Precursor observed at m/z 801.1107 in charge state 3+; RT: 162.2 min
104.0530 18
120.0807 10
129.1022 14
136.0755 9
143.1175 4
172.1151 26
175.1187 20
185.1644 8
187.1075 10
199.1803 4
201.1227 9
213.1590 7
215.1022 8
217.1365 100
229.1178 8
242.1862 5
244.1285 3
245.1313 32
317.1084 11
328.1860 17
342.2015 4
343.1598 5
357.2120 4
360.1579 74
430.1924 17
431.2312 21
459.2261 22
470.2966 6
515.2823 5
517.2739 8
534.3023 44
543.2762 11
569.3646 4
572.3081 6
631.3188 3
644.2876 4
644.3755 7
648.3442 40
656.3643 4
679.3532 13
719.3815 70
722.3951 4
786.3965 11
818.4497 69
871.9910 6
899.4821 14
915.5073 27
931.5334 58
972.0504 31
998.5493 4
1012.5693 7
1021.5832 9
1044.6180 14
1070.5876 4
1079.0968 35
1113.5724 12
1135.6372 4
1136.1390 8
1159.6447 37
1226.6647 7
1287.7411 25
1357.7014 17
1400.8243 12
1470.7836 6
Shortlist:
1) MLDVISNDLLKDILVANPYVR - confident, 99%
PTMs: none
Theoretical neutral mass: 2400.3087 Da
Mass error: +0.7 ppm
Share of listed intensity explained: 88%
Backbone bonds with an ion: 16 of 20
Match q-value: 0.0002
Order taken from the database: N7-L9, P18-V20
Peak identities: 104.0530 immonium M; 136.0755 immonium Y; 175.1187 y1; 185.1644 VI-CO internal; 187.1075 DV-CO internal; 201.1227 IS internal; 213.1590 VI internal; 215.1022 DV internal; 217.1365 a2; 229.1178 LD internal; 242.1862 LK internal; 244.1285 KD internal; 245.1313 b2; 317.1084 SND internal; 328.1860 LDV internal; 342.2015 DLL internal; 343.1598 NDL internal; 357.2120 LKD internal; 360.1579 b3; 430.1924 ISND internal; 431.2312 a4; 459.2261 b4; 470.2966 DLLK internal; 517.2739 y4-NH3; 534.3023 y4; 572.3081 b5; 631.3188 y5-NH3; 644.3755 y11²⁺; 648.3442 y5; 679.3532 b12²⁺; 719.3815 y6; 818.4497 y7; 871.9910 y15²⁺; 915.5073 y16²⁺; 931.5334 y8; 972.0504 y17²⁺; 1012.5693 y18-H2O²⁺; 1021.5832 y18²⁺; 1044.6180 y9; 1070.5876 y19-NH3²⁺; 1079.0968 y19²⁺; 1135.6372 y20²⁺; 1136.1390 y20²⁺ iso1; 1159.6447 y10; 1287.7411 y11; 1357.7014 b12; 1400.8243 y12; 1470.7836 b13

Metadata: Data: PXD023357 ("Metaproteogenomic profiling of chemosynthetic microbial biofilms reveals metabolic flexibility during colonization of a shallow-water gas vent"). Proteins extracted in Laemmli buffer with DTT, sonication, 95 °C, then urea; SDS-PAGE in-gel tryptic digest; label-free nanoLC-MS/MS on C18 with Q Exactive HF, data-dependent top-20 HCD; X!Tandem search against metagenomes. Sample conditions: organism: microbial mat metagenome (Epsilon- and Gammaproteobacteria); material: filamentous microbial biofilm; setting: shallow-water marine gas vent, about 3 m depth; extract: total protein, Laemmli buffer and urea, in-gel trypsin digest; method: label-free nanoLC-MS/MS, C18, Q Exactive HF, data-dependent acquisition. The digest was prepared with trypsin.